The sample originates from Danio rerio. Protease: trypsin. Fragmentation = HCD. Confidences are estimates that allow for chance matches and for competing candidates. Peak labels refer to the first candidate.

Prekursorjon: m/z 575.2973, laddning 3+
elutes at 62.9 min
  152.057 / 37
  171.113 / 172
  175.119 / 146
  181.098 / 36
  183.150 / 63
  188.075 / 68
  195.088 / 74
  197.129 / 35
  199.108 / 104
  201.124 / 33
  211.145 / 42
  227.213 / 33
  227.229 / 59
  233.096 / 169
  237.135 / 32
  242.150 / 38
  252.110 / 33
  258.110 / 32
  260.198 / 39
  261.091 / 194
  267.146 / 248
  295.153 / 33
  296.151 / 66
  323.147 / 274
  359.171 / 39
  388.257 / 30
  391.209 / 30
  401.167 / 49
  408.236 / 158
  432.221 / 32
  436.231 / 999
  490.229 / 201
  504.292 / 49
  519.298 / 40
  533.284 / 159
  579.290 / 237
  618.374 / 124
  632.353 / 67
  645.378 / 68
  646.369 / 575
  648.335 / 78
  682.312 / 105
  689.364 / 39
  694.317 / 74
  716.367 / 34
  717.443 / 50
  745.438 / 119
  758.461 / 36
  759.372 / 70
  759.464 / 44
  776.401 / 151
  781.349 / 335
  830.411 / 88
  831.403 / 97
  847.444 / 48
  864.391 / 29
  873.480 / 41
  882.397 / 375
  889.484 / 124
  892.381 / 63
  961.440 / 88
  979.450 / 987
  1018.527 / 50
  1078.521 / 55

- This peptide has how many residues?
  The peptide has 16 residues.

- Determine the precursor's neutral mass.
  The expression (m/z − 1.00728) × 3 evaluates to 1722.870 Da.

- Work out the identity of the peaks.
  [(436.23, "b5"), (979.45, "y8"), (646.37, "b7"), (882.40, "y7"), (781.35, "y6"), (323.15, "b4"), (267.15, "b6^2"), (579.29, "y4"), (490.23, "y8^2"), (171.11, "int PT-28"), (533.28, "b6"), (408.24, "a5"), (175.12, "y1"), (618.37, "a7"), (745.44, "b8"), (199.11, "int PT"), (961.44, "y8-18"), (195.09, "b2"), (694.32, "y5"), (183.15, "int IP-28"), (1078.52, "y9"), (717.44, "a8"), (401.17, "int PTSD"), (211.15, "int IP"), (242.15, "int GAI"), (181.10, "int PT-18"), (197.13, "int VP"), (295.15, "a4"), (252.11, "b3"), (258.11, "int QE"), (432.22, "y3"), (864.39, "y7-18")]

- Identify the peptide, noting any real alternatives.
  HGGAIPIVPTSDFQER [99%]

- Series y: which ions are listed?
  y1, y3, y4, y5, y6, y7, y8 and y9.